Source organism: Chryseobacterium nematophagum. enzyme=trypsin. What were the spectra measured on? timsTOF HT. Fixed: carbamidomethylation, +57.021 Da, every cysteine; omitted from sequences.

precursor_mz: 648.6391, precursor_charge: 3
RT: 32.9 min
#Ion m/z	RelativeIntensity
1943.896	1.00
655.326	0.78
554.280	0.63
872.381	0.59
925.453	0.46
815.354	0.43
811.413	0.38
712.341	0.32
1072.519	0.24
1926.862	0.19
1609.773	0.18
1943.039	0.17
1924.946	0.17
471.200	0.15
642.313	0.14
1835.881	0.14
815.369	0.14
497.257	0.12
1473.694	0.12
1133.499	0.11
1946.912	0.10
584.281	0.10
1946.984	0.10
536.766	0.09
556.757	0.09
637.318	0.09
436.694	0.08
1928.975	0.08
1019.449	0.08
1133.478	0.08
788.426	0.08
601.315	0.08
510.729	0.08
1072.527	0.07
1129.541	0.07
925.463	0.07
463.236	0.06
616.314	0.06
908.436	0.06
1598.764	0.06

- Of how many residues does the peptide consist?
  It has 17 residues.

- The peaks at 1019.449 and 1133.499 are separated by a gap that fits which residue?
  The gap amounts to 114.050; the matching residue is asparagine (N) at residue mass 114.043.

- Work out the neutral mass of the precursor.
  Take the m/z, subtract 1.00728, multiply what remains by 3, and you get 1942.895 Da.

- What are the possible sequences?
  GFEHLQVNFGCTGGQHR
Estimated confidence: 99%

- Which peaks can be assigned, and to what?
  1943.896,precursor
655.326,y6
554.280,y5
872.381,y8
925.453,b8
815.354,y7
811.413,b7
712.341,b6
1072.519,b9
471.200,b4
497.257,y4
1473.694,y13
1133.499,y10
584.281,b5
536.766,b9^2+
556.757,b10-NH3^2+
637.318,y6-H2O
436.694,y8^2+
1019.449,y9
1129.541,b10
463.236,b8^2+
908.436,b8-NH3

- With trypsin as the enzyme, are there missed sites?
  No.

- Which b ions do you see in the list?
  b4, b5, b6, b7, b8, b9 and b10.

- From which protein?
  ATP-binding protein (D1632_03240, A0A3M7LHC3), residues 85 to 101; the same sequence is also encoded elsewhere (other genes: 1).

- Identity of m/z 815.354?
  m/z 815.354 is identified as y7, representing the last 7 residues (CTGGQHR), charge 1+.